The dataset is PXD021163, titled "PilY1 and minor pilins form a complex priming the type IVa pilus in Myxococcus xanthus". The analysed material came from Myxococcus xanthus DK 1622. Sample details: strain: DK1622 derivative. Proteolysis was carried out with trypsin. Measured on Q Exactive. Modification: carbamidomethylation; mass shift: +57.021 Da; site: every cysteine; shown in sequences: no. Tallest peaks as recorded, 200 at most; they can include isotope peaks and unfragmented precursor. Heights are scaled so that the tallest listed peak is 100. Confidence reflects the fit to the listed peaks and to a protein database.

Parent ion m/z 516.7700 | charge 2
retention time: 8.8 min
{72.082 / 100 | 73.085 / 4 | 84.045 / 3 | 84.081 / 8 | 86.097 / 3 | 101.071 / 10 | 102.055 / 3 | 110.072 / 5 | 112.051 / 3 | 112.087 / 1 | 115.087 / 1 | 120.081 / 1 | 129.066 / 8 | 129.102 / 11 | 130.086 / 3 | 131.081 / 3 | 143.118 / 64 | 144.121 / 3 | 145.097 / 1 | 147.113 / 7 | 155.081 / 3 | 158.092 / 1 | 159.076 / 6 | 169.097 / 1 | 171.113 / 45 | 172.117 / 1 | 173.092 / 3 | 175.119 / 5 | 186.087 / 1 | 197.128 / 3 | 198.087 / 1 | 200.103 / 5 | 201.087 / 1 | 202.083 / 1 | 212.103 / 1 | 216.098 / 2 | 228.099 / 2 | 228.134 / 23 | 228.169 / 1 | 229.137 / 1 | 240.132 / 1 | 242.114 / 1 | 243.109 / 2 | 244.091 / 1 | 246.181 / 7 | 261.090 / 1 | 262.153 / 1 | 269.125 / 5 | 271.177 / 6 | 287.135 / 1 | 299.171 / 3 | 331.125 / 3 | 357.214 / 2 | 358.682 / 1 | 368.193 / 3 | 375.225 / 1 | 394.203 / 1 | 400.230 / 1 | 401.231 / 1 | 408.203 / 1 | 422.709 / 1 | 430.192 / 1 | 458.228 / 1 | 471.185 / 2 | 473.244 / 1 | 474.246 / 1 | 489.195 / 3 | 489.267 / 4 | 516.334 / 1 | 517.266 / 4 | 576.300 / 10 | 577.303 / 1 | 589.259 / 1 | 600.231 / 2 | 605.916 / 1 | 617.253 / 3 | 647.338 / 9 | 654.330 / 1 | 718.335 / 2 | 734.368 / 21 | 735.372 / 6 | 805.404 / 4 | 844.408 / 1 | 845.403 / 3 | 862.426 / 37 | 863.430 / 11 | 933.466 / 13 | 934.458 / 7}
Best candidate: VAGASASNEVK (almost certain)
Matched intensity: 86% | Backbone bonds with an ion: 10 of 10 | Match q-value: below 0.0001 | Measured neutral mass: 1031.525 Da
Annotation:
imm V: 72.082
imm V isotope: 73.085
imm E-18: 84.045
imm K-17: 84.081
internal-AG-28: 101.071
imm E: 102.055
internal-AG: 129.066
y1-18: 129.102
y1-17: 130.086
internal-AS-28: 131.081
a2: 143.118
a2 isotope: 144.121
y1: 147.113
internal-AS: 159.076
b2: 171.113
b2 isotope: 172.117
internal-GAS-18: 198.087
internal-AGA: 200.103
internal-SN: 202.083
internal-GAS: 216.098
b3: 228.134
y2-18: 228.169
b3 isotope: 229.137
internal-NE: 244.091
y2: 246.181
a4: 271.177
internal-AGAS: 287.135
b4: 299.171
internal-SNE: 331.125
y3-18: 357.214
y7-18^2+: 358.682
b5-18: 368.193
y3: 375.225
y8-18^2+: 394.203
y9-18^2+: 422.709
internal-SNEV: 430.192
y10-18^2+: 458.228
y4: 489.267
y5: 576.300
y5 isotope: 577.303
y6: 647.338
y7: 734.368
y7 isotope: 735.372
y8: 805.404
y9-18: 844.408
y9-17: 845.403
y9: 862.426
y9 isotope: 863.430
y10: 933.466